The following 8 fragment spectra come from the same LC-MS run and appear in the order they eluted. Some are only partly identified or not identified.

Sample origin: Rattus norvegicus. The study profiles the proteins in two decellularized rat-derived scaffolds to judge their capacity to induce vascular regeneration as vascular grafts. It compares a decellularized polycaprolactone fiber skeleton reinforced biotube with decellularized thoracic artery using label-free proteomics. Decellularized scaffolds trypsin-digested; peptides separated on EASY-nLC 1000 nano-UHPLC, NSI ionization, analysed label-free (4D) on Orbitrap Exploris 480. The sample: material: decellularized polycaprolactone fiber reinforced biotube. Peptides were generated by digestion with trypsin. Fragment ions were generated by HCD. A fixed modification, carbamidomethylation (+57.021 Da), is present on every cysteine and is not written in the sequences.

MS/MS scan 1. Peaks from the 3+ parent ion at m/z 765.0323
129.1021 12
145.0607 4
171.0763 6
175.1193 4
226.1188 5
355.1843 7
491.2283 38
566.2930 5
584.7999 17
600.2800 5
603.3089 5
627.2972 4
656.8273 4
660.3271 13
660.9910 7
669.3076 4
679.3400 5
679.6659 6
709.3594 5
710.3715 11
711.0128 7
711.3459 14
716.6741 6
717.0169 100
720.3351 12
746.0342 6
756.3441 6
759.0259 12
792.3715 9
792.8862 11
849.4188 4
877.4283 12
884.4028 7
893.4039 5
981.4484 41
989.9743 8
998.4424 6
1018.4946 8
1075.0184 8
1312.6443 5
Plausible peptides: no reliable match
Precursor neutral mass: 2292.075 Da

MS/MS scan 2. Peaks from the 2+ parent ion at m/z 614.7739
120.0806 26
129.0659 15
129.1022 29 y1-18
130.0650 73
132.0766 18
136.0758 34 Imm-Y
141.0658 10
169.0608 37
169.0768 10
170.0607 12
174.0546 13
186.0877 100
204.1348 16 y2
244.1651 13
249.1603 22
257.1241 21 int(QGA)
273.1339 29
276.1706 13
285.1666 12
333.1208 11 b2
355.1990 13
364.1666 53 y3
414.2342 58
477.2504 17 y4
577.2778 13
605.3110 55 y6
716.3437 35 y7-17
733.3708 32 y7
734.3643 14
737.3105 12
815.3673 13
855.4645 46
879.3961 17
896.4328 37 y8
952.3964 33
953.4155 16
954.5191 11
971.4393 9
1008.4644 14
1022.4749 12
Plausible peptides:
1. NW[Dioxidation]YQGAICGK	90%
Precursor neutral mass: 1227.533 Da; Stretches of unproven order: N1-W2, G5-A6, G9-K10

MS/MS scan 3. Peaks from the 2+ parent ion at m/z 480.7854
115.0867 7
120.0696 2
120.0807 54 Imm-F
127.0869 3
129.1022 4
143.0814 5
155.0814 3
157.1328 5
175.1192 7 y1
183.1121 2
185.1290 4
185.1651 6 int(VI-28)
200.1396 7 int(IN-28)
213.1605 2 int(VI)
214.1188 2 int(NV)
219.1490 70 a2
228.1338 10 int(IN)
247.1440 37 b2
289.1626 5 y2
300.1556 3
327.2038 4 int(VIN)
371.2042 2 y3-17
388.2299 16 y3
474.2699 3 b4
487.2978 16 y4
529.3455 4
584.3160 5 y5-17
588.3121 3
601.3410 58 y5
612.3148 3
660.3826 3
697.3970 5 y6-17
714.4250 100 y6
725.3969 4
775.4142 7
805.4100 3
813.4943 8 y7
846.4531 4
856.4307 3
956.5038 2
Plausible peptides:
1. FVINVVNR	99%
Precursor neutral mass: 959.556 Da; Stretches of unproven order: none

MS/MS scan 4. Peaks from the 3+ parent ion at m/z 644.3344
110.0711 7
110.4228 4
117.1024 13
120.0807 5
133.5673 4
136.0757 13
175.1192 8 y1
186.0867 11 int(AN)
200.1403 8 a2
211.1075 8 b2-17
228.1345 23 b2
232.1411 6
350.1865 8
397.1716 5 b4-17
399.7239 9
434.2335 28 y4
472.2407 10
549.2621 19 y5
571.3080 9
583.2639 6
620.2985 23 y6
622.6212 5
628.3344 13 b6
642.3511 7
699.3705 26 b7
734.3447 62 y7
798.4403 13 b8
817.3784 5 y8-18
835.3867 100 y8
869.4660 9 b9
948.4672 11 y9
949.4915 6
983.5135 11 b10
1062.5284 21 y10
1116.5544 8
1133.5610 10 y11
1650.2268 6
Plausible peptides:
1. VQN[Deamidated]ATLAVANITNADSATR	90%
Precursor neutral mass: 1929.981 Da; Stretches of unproven order: V1-Q2, N3-L6, S16-T18

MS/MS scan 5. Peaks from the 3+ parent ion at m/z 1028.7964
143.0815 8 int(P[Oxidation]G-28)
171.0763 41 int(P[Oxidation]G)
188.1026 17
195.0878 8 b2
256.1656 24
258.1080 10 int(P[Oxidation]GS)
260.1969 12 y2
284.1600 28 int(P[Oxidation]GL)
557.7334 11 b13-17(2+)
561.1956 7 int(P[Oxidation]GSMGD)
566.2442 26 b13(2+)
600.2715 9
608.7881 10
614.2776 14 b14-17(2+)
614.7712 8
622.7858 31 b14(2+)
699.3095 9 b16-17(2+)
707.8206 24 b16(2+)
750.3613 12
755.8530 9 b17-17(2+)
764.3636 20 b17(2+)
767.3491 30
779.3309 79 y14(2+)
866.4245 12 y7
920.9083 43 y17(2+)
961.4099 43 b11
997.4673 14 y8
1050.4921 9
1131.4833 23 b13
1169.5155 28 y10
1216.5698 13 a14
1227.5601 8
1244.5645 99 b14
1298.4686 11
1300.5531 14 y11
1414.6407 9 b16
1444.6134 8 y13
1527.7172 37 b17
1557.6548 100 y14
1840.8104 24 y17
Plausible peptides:
1. GHP[Oxidation]GSP[Oxidation]GPAGNP[Oxidation]GLP[Oxidation]GLP[Oxidation]GSMGDMVNYDDIK	30%
Precursor neutral mass: 3083.367 Da

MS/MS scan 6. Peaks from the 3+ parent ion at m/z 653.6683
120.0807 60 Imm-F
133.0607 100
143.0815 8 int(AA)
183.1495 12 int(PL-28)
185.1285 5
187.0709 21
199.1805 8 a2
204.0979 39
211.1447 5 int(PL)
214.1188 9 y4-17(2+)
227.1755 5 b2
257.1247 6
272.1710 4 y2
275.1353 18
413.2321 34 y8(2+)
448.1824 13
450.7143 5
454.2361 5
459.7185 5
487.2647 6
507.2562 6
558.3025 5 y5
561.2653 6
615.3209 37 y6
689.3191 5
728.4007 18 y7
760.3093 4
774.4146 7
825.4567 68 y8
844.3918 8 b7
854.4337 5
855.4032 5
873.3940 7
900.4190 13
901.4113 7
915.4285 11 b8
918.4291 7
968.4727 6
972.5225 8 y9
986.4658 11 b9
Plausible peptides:
1. LLETEEEAAFPLGNATPR at M+1	99%
Precursor neutral mass: 1957.983 Da (M+1 peak); Stretches of unproven order: E3-E7, N14-T16, P17-R18

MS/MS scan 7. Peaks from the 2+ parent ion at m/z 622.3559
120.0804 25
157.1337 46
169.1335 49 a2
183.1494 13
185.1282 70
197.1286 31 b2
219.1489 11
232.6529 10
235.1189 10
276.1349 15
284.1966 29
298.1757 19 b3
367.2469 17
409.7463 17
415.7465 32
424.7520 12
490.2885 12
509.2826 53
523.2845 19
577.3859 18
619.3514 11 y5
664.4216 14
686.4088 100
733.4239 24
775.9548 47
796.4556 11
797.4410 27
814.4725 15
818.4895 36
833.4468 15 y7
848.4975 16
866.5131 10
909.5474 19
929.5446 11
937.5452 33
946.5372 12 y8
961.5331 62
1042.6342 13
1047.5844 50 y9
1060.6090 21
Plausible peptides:
1. PVTLDVLYAPR	70%
Precursor neutral mass: 1242.697 Da

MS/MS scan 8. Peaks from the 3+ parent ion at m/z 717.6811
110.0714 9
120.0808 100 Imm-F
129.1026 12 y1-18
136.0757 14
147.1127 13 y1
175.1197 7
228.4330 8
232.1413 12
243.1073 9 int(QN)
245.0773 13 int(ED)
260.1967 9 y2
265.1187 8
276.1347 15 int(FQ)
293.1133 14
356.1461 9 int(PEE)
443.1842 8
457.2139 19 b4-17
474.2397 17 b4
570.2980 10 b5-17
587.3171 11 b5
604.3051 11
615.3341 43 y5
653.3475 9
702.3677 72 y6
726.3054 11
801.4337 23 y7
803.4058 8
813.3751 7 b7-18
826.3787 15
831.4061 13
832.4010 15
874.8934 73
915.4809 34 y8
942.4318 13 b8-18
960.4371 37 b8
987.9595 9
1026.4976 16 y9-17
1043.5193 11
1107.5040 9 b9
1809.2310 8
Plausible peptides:
1. QM[Oxidation]VVLEDEFQNVSPEELK at M+1	99%
Precursor neutral mass: 2150.021 Da (M+1 peak); Stretches of unproven order: Q1-V4, E6-E8, P14-E16